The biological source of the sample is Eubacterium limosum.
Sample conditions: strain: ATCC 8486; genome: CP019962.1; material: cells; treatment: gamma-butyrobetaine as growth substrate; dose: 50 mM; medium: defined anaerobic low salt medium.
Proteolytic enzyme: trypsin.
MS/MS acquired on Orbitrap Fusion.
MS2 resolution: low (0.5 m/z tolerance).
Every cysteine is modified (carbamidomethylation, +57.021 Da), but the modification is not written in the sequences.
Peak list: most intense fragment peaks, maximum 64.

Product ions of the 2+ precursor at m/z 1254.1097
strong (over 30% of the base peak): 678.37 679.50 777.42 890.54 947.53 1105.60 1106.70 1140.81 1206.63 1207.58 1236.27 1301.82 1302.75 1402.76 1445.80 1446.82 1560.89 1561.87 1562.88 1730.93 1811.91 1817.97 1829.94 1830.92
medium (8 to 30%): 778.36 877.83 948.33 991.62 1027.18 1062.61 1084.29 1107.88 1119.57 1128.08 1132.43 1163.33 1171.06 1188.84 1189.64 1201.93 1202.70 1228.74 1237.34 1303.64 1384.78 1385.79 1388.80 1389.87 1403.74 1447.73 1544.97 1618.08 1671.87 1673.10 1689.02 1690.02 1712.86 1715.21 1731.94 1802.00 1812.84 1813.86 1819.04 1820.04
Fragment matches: 678.37 = y7, 777.42 = y8, 890.54 = y9, 991.62 = y10, 1105.60 = y11, 1301.82 = y13, 1388.80 = y14, 1445.80 = y15, 1560.89 = y16, 1689.02 = y17, 1817.97 = y18, 1084.29 = y21²⁺, 1140.81 = y22²⁺, 947.53 = b8, 1062.61 = b9, 1119.57 = b10, 1206.63 = b11, 1402.76 = b13, 1730.93 = b16, 1829.94 = b17, 1671.87 = y17-NH3, 1384.78 = b13-H2O, 1385.79 = b13-NH3, 1712.86 = b16-H2O, 1811.91 = b17-H2O, 1802.00 = a17, 778.36 = y8 isotope, 1106.70 = y11 isotope, 1207.58 = b11 isotope, 1302.75 = y13 isotope, 1389.87 = y14 isotope, 1403.74 = b13 isotope, 1561.87 = y16 isotope, 1690.02 = y17 isotope, 1731.94 = b16 isotope, 1812.84 = b17-H2O isotope, 1819.04 = y18 isotope, 1830.92 = b17 isotope
Putative IDs:
  NIIDSFEQN(deam)GSPVNTIVGCGGVTK: confident
Molecular formula: C106H171N29O39S
Monoisotopic mass: 2506.2010 Da
Precursor error: +1.5 ppm
Bond coverage: 13 of 23
Order taken from the database: N1-I2, D4-F6, P12-V13, G18-K24